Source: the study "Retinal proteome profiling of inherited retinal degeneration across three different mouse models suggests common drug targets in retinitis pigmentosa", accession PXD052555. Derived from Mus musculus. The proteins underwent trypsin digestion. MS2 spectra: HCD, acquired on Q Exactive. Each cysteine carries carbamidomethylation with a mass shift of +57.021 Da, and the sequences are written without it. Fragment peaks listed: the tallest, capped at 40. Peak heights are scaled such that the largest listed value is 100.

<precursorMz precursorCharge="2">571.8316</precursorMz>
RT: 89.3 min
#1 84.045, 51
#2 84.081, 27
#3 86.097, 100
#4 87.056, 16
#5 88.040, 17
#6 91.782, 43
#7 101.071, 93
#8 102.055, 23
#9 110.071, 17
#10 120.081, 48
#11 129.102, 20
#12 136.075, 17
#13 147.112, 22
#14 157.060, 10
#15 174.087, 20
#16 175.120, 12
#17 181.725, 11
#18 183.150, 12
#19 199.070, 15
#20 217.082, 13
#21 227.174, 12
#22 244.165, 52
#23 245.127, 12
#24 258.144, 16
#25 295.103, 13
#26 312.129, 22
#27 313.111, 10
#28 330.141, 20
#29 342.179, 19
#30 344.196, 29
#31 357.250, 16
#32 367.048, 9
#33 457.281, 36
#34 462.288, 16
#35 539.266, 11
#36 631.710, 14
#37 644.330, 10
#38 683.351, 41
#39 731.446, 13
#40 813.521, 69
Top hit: NSQPFVLLPK [90%]
Mods: none | Elemental formula: C54H87N13O14 | Monoisotopic mass: 1141.6495 Da | Mass error: -0.8 ppm | Cleavages seen: 4 of 9 | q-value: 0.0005 | Protein's organism: Mus musculus | Observed mass: 1141.649 Da
Marked peaks: 84.045 (imm. Q-NH3), 84.081 (imm. K-NH3), 86.097 (imm. L/I), 87.056 (a1), 101.071 (imm. Q), 120.081 (imm. F), 129.102 (y1-H2O), 147.112 (y1), 174.087 (a2), 244.165 (y2), 312.129 (b3-H2O), 313.111 (b3-NH3), 330.141 (b3), 344.196 (internal PFV), 357.250 (y3), 457.281 (internal PFVL), 813.521 (y7)